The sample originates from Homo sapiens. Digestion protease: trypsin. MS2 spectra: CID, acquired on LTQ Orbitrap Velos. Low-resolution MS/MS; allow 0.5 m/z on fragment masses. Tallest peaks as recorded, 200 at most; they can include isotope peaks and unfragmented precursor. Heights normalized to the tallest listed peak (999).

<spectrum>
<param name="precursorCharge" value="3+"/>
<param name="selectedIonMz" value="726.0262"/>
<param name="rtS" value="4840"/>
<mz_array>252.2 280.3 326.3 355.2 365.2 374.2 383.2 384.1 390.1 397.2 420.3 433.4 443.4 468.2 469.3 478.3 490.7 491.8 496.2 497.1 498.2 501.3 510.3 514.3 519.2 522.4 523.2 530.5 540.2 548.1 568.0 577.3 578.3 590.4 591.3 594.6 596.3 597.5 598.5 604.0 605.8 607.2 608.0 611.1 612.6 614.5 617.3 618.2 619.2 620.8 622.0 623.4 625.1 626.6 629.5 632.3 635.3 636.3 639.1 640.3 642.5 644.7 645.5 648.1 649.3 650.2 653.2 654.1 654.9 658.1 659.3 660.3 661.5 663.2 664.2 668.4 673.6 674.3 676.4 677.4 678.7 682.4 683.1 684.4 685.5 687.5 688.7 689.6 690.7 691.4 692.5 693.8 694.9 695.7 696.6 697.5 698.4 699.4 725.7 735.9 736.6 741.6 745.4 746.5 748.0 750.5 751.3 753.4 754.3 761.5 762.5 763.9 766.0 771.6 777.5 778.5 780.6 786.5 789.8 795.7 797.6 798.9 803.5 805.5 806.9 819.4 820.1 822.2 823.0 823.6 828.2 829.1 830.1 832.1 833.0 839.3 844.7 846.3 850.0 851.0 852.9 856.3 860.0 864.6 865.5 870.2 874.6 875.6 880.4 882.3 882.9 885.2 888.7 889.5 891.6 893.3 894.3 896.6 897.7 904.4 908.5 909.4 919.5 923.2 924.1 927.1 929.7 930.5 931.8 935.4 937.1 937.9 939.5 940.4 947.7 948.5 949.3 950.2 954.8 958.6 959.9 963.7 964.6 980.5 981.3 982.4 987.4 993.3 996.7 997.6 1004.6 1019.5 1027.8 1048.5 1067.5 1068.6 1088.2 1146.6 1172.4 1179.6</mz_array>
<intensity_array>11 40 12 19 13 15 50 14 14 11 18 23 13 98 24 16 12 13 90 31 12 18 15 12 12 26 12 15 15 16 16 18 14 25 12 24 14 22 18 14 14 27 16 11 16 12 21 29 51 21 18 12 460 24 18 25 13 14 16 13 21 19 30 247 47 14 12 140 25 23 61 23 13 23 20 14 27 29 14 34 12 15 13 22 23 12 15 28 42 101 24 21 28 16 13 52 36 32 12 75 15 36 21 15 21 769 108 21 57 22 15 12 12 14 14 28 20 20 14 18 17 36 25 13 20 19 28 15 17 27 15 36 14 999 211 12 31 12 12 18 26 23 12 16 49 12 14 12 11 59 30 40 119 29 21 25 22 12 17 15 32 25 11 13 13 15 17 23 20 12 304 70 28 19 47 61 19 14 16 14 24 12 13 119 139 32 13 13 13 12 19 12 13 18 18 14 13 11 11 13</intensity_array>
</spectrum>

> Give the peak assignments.
832.1 (y15++) | 750.5 (y14++ or b14++) | 625.1 (y17+++) | 937.1 (y17++) | 648.1 (y18-H2O+++ or b12-NH3++) | 654.1 (y18+++) | 888.7 (y16++) | 980.5 (y9 or y18++) | 496.2 (b5-H2O) | 865.5 (y8) | 497.1 (b5-H2O M+1) | 778.5 (y7) | 590.4 (y5) | 591.3 (y5 M+1)

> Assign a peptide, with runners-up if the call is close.
ESSPLYSPTFSDSTSAVK[Label:13C(6)15N(2)]EK[Label:13C(6)15N(2)]
P(correct): 0.95

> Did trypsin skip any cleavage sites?
None present.

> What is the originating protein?
Microtubule-associated protein 1B (MAP1B, P46821), residues 1791 to 1810.

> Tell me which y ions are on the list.
y5, y7, y8, y15, y16, y17 and y18.

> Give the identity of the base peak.
m/z 832.1 is identified as y15++, representing the last 15 residues (YSPTFSDSTSAVKEK), charge 2+.